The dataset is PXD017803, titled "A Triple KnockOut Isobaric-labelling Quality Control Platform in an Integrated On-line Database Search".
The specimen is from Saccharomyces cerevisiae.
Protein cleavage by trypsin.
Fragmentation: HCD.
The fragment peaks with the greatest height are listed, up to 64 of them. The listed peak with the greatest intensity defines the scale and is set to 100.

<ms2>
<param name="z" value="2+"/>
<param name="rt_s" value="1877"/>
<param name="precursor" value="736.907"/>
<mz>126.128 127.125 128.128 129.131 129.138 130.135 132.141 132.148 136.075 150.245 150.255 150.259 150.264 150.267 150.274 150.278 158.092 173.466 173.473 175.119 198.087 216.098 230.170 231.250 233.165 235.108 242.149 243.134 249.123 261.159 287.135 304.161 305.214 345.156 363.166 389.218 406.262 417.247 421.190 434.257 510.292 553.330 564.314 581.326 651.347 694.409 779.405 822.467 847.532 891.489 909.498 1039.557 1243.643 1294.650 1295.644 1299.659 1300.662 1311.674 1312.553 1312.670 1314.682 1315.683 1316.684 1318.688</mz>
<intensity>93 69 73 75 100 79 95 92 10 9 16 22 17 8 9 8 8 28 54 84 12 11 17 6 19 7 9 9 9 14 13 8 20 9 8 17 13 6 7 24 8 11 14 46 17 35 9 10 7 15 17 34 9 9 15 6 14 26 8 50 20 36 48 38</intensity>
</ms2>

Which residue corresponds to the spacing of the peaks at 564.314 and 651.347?
Gap: 87.033 | Match: serine (S) | Residue mass: 87.032

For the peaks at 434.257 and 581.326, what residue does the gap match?
Subtraction gives 147.069, which matches the residue mass of phenylalanine (F) (147.068).

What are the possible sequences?
[iTRAQ8plex]-EFIQSFIER
Confidence: 0.99

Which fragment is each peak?
158.092: y1-NH3
175.119: y1
287.135: y2-NH3
304.161: y2
305.214: whole tag
345.156: int. QSF-H2O
363.166: int. QSF
389.218: int. FIQ
406.262: a1
417.247: y3
434.257: b1
553.330: a2
564.314: y4
581.326: b2
651.347: y5
694.409: b3
779.405: y6
822.467: b4
891.489: b5-H2O
909.498: b5
1039.557: y8